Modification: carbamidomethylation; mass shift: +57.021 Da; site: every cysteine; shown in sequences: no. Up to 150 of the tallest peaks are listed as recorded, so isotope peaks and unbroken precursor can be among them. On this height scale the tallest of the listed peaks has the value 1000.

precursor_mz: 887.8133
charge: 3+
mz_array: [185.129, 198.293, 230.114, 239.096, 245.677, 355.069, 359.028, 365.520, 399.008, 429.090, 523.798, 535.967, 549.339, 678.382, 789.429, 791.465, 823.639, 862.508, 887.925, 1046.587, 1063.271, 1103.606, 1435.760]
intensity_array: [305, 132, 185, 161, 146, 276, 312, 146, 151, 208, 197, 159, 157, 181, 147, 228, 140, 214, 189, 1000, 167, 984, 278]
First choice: ALGSNVEVKTQVFNAGPSAIEALFAK
ID confidence: 0.90
Mods: none
Calculated mass: 2660.4174 Da
Bond coverage: 8 of 25
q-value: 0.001
Source protein: ABC uptake transporter, substrate-binding protein (NVIE_024150, A0A060HND3)
Protein's organism: Nitrososphaera viennensis
Precursor neutral mass: 2660.418 Da
Explained peaks: b2 at 185.129; internal-TQ at 230.114; y10^2 at 523.798; y5 at 549.339; y6 at 678.382; y7 at 791.465; y8 at 862.508; y10 at 1046.587; y11 at 1103.606; y14 at 1435.760

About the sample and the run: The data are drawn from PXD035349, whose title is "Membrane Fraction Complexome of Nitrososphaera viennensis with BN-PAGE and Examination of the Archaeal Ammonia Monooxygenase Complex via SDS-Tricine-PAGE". Derived from Nitrososphaera viennensis EN76. Conditions of this sample: strain: EN76; material: membrane fraction; medium: freshwater medium with ammonium chloride and pyruvate; setting: continuous bioreactor culture; extract: n-dodecyl-beta-D-maltoside solubilised membrane proteins, gel bands. The sample was digested using trypsin. Instrument used: Q Exactive HF. Fragment peaks have been charge-reduced to 1+ wherever their charge could be determined.